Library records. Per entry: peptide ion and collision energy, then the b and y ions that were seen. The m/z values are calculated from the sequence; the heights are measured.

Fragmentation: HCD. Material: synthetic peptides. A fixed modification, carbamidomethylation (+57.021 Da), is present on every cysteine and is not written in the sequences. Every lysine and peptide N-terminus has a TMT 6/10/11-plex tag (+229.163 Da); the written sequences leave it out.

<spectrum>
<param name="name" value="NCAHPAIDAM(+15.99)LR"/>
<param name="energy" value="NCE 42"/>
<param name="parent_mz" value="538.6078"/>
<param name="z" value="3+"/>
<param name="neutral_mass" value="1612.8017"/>
<mz>175.1190 288.2030 344.2131 356.6736 405.1999 435.2384 440.7185 451.7419 497.2605 504.2438 506.2755 554.7740 575.2809 590.2925 621.3025 712.3398 734.3865 805.4236 902.4764</mz>
<int>0.214 0.067 0.236 0.326 0.056 0.011 0.135 0.022 0.045 0.899 0.124 0.124 1.000 0.022 0.101 0.270 0.101 0.101 0.045</int>
<annotation>"y_1" "y_2" "b_1" "b_4(2+)" "b_5(2+)" "y_3" "b_6(2+)" "y_8(2+)" "b_7(2+)" "b_2" "y_4" "b_8(2+)" "b_3" "b_9(2+)" "y_5" "b_4" "y_6" "y_7" "y_8"</annotation>
</spectrum>

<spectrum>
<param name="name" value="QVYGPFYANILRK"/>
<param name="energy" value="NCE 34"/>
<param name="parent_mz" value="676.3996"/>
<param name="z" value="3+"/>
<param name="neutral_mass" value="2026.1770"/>
<mz>120.0811 323.2341 358.2288 376.2757 379.7761 457.2972 472.3161 532.3768 553.8478 620.3605 627.3820 645.4609 675.9084 677.3820 704.4191 785.9508 826.4615 835.4850 921.5032 943.6250 1407.8309</mz>
<int>0.035 0.035 0.488 0.442 0.035 0.279 0.035 0.023 0.058 0.163 0.047 0.023 1.000 0.407 0.477 0.395 0.093 0.512 0.163 0.023 0.035</int>
<annotation>"imm F" "y_3(2+)" "b_1" "y_1" "y_4(2+)" "b_2" "y_6(2+)" "y_2" "y_7(2+)" "b_3" "y_8(2+)" "y_3" "y_9(2+)" "b_4" "y_10(2+)" "y_11(2+)" "b_12(2+)" "y_12(2+)" "b_6" "y_6" "y_10"</annotation>
</spectrum>

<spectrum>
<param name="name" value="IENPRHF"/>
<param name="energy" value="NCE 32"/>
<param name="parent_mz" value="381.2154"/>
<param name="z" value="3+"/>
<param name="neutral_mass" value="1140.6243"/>
<mz>166.0863 278.6532 303.1452 335.6746 343.2543 420.2505 459.2463 472.2969 488.7799 556.2991 586.3398 670.3420 683.3926 799.3846 839.4937</mz>
<int>0.430 0.240 0.220 0.030 0.590 1.000 0.150 0.860 0.200 0.480 0.610 0.090 0.050 0.100 0.100</int>
<annotation>"y_1" "y_4(2+)" "y_2" "y_5(2+)" "b_1" "b_5(2+)" "y_3" "b_2" "b_6(2+)" "y_4" "b_3" "y_5" "b_4" "y_6" "b_5"</annotation>
</spectrum>

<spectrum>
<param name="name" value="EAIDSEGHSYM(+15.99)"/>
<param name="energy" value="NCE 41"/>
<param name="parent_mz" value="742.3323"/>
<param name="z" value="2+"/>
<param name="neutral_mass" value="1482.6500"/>
<mz>166.0532 329.1166 359.2128 430.2499 534.7616 543.3340 553.2075 578.2776 658.3609 659.8093 745.3929 874.4355 931.4570 1068.5159</mz>
<int>0.170 0.060 0.190 0.290 0.100 0.210 0.010 0.090 0.690 0.010 0.280 0.440 1.000 0.010</int>
<annotation>"y_1" "y_2" "b_1" "b_2" "b_8(2+)" "b_3" "y_4" "b_9(2+)" "b_4" "b_10(2+)" "b_5" "b_6" "b_7" "b_8"</annotation>
</spectrum>

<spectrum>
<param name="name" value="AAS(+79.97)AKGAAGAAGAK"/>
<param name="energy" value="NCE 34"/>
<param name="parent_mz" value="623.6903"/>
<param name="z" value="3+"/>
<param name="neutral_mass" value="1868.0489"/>
<mz>301.2073 372.2444 376.2757 447.3128 484.2726 504.3343 512.7833 548.3018 583.8204 612.3311 630.3954 646.4086 647.8497 665.9140 683.3682 703.4300 749.4131 774.4671 845.5042 902.5257</mz>
<int>0.220 0.190 0.320 0.110 0.320 0.410 0.090 0.300 0.350 0.130 0.270 0.120 0.240 1.000 0.230 0.370 0.060 0.240 0.090 0.190</int>
<annotation>"b_1" "b_2" "y_1" "y_2" "b_5(2+)" "y_3" "b_6(2+)" "b_7(2+)" "b_8(2+)" "b_9(2+)" "y_10(2+)" "y_5" "b_10(2+)" "y_11(2+)" "b_11(2+)" "y_6" "y_12(2+)" "y_7" "y_8" "y_9"</annotation>
</spectrum>

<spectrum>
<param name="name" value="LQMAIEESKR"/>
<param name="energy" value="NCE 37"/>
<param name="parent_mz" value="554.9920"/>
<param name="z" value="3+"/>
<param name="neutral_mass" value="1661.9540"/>
<mz>175.1190 266.6920 310.2081 343.2543 374.7294 439.2507 471.3128 495.7927 531.3113 596.8315 602.3533 619.4089 660.8608 673.3904 744.9285 748.4515 786.4745 877.4941 915.5171 990.5781 1044.5597 1061.6152 1131.5917 1192.6558</mz>
<int>0.650 0.040 0.600 0.360 0.810 0.080 0.720 0.060 0.160 0.210 0.760 0.080 0.680 1.000 0.500 0.130 0.390 0.190 0.400 0.160 0.250 0.190 0.050 0.170</int>
<annotation>"y_1" "y_2(2+)" "y_3(2+)" "b_1" "y_4(2+)" "y_5(2+)" "b_2" "y_6(2+)" "y_7(2+)" "y_8(2+)" "b_3" "y_3" "y_9(2+)" "b_4" "b_9(2+)" "y_4" "b_5" "y_5" "b_6" "y_6" "b_7" "y_7" "b_8" "y_8"</annotation>
</spectrum>

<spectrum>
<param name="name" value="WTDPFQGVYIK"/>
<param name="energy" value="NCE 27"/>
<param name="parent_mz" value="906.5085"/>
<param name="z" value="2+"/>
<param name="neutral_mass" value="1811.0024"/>
<mz>376.2757 416.2495 489.3598 517.2972 590.8500 632.3242 652.4232 729.3769 751.4915 808.5130 876.4453 936.5716 1004.5039 1061.5254 1160.5938 1180.6927 1295.7197 1323.6571 1396.7673 1436.7412</mz>
<int>0.230 0.150 0.080 0.080 0.020 1.000 0.130 0.010 0.020 0.090 0.040 0.030 0.050 0.020 0.050 0.450 0.030 0.020 0.050 0.020</int>
<annotation>"y_1" "b_1" "y_2" "b_2" "y_8(2+)" "b_3" "y_3" "b_4" "y_4" "y_5" "b_5" "y_6" "b_6" "b_7" "b_8" "y_8" "y_9" "b_9" "y_10" "b_10"</annotation>
</spectrum>